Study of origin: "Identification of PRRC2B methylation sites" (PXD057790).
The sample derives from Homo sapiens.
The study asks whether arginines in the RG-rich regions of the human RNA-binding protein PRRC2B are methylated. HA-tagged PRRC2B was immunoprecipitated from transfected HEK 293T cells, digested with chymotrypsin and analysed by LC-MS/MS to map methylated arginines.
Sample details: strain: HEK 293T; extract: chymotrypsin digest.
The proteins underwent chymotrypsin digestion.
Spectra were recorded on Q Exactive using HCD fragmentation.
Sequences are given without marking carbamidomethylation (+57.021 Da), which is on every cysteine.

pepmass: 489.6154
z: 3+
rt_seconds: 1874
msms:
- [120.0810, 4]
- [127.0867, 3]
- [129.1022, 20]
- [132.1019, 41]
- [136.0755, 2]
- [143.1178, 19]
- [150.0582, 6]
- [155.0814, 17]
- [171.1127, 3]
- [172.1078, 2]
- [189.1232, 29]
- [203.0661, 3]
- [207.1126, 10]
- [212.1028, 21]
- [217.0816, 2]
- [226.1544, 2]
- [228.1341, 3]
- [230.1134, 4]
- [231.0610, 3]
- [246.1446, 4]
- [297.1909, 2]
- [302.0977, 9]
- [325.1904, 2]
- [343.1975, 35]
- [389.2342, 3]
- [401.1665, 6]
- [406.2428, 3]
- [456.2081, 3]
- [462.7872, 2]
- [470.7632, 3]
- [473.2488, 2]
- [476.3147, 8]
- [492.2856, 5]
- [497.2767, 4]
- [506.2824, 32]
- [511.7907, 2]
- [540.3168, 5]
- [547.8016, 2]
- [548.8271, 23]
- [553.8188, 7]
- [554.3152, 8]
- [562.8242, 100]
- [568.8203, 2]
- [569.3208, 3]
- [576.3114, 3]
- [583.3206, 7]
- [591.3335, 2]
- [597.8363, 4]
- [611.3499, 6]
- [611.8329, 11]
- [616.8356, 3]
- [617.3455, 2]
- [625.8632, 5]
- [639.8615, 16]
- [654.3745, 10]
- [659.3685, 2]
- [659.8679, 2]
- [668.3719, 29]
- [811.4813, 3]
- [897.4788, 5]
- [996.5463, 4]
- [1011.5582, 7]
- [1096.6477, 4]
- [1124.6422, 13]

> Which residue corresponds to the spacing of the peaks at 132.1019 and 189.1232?
Gap: 57.0213 | Match: glycine (G) | Residue mass: 57.0215

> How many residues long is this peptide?
14 residues long.

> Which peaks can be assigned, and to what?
{"562.8242": "b10(2+)", "132.1019": "y1", "343.1975": "y4", "506.2824": "b9(2+)", "668.3719": "b13(2+)", "189.1232": "y2", "212.1028": "int. PGG", "155.0814": "int. PG", "639.8615": "b12(2+)", "1124.6422": "b10", "554.3152": "b10-NH3(2+)", "1011.5582": "b9", "553.8188": "b10-H2O(2+)", "611.3499": "b11(2+)", "246.1446": "y3", "1096.6477": "a10", "497.2767": "b9-H2O(2+)", "171.1127": "y2-H2O", "127.0867": "int. PG-CO", "470.7632": "b8(2+)", "228.1341": "y3-H2O", "406.2428": "b7(2+)", "811.4813": "b7", "659.8679": "b13-H2O(2+) M+1", "659.3685": "b13-H2O(2+)"}

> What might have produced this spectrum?
KVKRSPDEALPGGL, probability 99%

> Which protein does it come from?
Protein PRRC2B (PRRC2B, Q5JSZ5), residues 1466 to 1479.

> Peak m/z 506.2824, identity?
The signal at m/z 506.2824 corresponds to b9(2+), namely the first 9 residues (KVKRSPDEA), charge 2+.